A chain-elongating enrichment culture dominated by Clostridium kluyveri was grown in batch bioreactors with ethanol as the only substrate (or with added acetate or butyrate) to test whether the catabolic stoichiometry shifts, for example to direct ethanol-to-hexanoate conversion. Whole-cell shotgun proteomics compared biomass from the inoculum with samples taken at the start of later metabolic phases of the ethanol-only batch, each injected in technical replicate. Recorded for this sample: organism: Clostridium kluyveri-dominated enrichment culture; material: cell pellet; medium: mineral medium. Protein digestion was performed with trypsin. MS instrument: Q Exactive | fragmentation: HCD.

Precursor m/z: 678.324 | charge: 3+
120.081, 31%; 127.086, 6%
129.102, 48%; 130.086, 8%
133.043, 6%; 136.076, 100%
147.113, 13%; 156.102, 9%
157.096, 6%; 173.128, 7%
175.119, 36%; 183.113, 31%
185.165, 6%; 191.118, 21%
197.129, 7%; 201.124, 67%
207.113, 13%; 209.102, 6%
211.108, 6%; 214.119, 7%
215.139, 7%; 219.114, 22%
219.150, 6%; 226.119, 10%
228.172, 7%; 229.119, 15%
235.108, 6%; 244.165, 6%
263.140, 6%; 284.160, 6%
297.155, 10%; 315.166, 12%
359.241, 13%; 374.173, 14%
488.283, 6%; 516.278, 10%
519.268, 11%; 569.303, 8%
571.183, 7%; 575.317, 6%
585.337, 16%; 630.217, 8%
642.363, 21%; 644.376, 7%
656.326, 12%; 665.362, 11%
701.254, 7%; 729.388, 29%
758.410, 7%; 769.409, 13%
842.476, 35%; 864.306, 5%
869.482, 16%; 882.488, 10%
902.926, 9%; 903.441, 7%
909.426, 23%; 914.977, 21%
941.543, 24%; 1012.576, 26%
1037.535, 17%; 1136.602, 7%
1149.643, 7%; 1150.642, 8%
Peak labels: y(1) +R 175.12 | y(4) +AIE 488.28 | y(5) +P 585.34 | y(6) +G 642.36 | y(7) +S 729.39 | y(8) +L 842.48 | y(9) +V 941.54 | y(10) +A 1012.58 | y(11) +H 1149.64 | y(11)^2 575.32 | y(16)^2 902.93 | b(2) +EV 229.12 | b(2)-H2O 211.11 | b(3)-H2O 374.17 | a(2) 201.12 | int. YA-CO 207.11 | int. HA 209.10 | int. GPA 226.12 | int. YA 235.11 | int. VY 263.14 | Imm-C(cam) 133.04 | Imm-Y 136.08 | y(11) iso1 1150.64
Peptide candidates:
* EVYAC(cam)C(cam)THAVLSGPAIER (confidence 99%)
Modified residues: carbamidomethylation on C5 and carbamidomethylation on C6; Elemental formula: C86H137N25O28S2; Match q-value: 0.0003; Neutral mass: 2031.950 Da; Order taken from the database: E1-V2, Y3-T7, A15-E17